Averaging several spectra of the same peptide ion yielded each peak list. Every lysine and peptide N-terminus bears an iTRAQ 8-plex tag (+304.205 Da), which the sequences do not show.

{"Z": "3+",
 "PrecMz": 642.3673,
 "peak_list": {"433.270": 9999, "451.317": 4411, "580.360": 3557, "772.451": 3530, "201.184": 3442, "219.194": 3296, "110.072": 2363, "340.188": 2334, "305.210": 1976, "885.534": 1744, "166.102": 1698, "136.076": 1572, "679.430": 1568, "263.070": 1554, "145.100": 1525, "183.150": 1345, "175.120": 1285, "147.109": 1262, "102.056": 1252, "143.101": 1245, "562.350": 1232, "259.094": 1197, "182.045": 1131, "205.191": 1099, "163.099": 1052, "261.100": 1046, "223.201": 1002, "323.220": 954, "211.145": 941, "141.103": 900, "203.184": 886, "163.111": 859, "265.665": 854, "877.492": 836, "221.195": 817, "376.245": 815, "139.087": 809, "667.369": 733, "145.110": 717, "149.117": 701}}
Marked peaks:
imm(E): 102.056
whole tag: 305.210
PLE internal: 340.188
b1: 433.270
y1: 451.317
y2-H2O: 562.350
y2: 580.360
PLELVD internal: 667.369
y3: 679.430
b4: 772.451
y5-CH4SO: 877.492
b5: 885.534
Suggested sequence: QPLELVDM[Oxidation]VEK (prob. 0.99)
Molecular formula: C71[13C]14H145N19[15N]2O26S

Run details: Taxonomy: Escherichia coli. Which fragmentation method? HCD.